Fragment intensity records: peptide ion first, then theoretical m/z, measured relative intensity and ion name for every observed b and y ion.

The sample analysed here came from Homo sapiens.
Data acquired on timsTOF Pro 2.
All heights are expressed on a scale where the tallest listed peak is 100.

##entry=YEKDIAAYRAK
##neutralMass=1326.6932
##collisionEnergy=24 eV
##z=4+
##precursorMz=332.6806
# MZ;Intensity;Annotation
218.150;25;y2
304.679;41;y5 2+
340.198;21;y6 2+
374.251;23;y3
536.235;35;b4
537.314;64;y4
608.352;100;y5
649.319;39;b5
679.389;51;y6
792.473;23;y7
907.500;21;y8

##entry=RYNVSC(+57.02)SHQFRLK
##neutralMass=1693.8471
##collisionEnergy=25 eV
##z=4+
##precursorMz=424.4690
# MZ;Intensity;Annotation
414.746;61;y6 2+
434.215;69;b3
533.283;100;b4
538.277;82;y8 2+
563.366;55;y4
581.793;47;y9 2+
620.315;24;b5
691.425;60;y5
867.378;78;b7
915.516;44;y7

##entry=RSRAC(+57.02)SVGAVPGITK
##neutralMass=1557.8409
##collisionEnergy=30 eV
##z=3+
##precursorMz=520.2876
# MZ;Intensity;Annotation
473.238;56;b9 2+
515.319;39;y5
522.772;71;b10 2+
571.298;45;b11 2+
580.311;36;y12 2+
599.809;100;b12 2+
656.351;72;b13 2+
685.424;26;y7
706.875;61;b14 2+
742.446;44;y8
874.431;32;b8
1044.537;25;b10
1159.614;12;y12
1198.611;42;b12

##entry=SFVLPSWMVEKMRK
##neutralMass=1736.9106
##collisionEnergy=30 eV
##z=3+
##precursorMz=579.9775
# MZ;Intensity;Annotation
235.108;73;b2
334.176;61;b3
434.254;57;y3
544.313;67;b5
554.294;57;y8 2+
562.349;55;y4
597.810;83;y9 2+
646.336;51;y10 2+
691.392;56;y5
702.878;6;y11 2+
752.412;100;y12 2+
790.460;42;y6
825.947;59;y13 2+
921.501;14;y7
1107.580;31;y8
1194.612;37;y9
1291.665;18;y10

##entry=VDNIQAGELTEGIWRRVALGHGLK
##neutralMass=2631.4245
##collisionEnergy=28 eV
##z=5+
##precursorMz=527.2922
# MZ;Intensity;Annotation
215.103;21;b2
317.218;55;y3
329.146;50;b3
397.748;63;y8 2+
442.230;82;b4
511.299;38;y5
570.288;32;b5
695.420;54;y7
698.347;33;b7
731.941;6;y13 2+
794.488;34;y8
796.463;100;y14 2+
827.389;17;b8
846.986;36;y15 2+
903.529;81;y16 2+
968.050;44;y17 2+
996.560;50;y18 2+
1032.079;49;y19 2+

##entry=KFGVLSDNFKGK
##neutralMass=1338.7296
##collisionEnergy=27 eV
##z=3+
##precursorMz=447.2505
# MZ;Intensity;Annotation
276.171;75;b2
332.229;100;y3
333.192;60;b3
432.261;74;b4
454.745;91;y8 2+
479.298;28;y4
504.280;64;y9 2+
532.790;67;y10 2+
545.345;60;b5
593.341;40;y5
632.377;94;b6
708.367;89;y6
747.404;27;b7
795.400;79;y7
861.446;47;b8
908.484;87;y8
1007.552;25;y9

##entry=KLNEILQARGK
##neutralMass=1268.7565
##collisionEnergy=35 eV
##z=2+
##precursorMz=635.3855
# MZ;Intensity;Annotation
204.134;67;y2
242.186;55;b2
356.229;56;b3
360.235;62;y3
431.272;30;y4
485.272;50;b4
559.331;57;y5
598.356;55;b5
672.415;100;y6
711.440;25;b6
785.499;61;y7
839.499;79;b7
914.542;14;y8
1028.585;49;y9
1123.658;22;b10
1141.669;39;y10

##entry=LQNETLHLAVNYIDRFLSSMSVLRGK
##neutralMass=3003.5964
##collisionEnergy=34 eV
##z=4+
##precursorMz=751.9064
# MZ;Intensity;Annotation
330.214;68;y6 2+
439.250;100;y8 2+
473.319;27;y4
485.235;67;b4
510.777;40;b9 2+
586.283;6;b5
659.420;56;y6
690.893;72;y12 2+
698.865;10;b12 2+
748.406;59;y13 2+
804.948;43;y14 2+
886.480;70;y15 2+
943.501;55;y16 2+
949.510;21;b8
964.505;71;b16 2+
964.524;15;y9
993.035;69;y17 2+
1020.547;50;b9
1021.047;50;b17 2+
1064.563;16;b18 2+
1077.609;57;y10
1085.096;75;y19 2+
1108.079;48;b19 2+

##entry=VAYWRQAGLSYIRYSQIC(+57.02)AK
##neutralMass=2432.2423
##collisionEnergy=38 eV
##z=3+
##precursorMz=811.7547
# MZ;Intensity;Annotation
378.181;28;y3
435.213;54;y7 2+
438.230;100;b7 2+
491.265;60;y4
619.323;33;y5
782.923;49;b13 2+
804.415;30;b6
815.424;49;y14 2+
869.419;30;y7
879.454;85;y15 2+
932.474;73;b8
957.504;57;y16 2+
972.000;52;b16 2+
1028.542;52;b17 2+
1050.544;48;y17 2+
1108.557;84;b18 2+
1144.076;63;b19 2+
1167.594;39;y19 2+
1295.653;31;b11

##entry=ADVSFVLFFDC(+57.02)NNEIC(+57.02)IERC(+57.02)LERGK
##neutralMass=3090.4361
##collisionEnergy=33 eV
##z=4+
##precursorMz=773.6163
# MZ;Intensity;Annotation
286.140;100;b3
373.172;61;b4
459.751;92;y7 2+
619.309;22;b6
717.371;82;y11 2+
732.393;69;b7
762.393;16;y6
838.914;52;y13 2+
895.935;19;y14 2+
1033.464;55;y16 2+
1106.998;50;y17 2+
1180.533;57;y18 2+
1237.075;58;y19 2+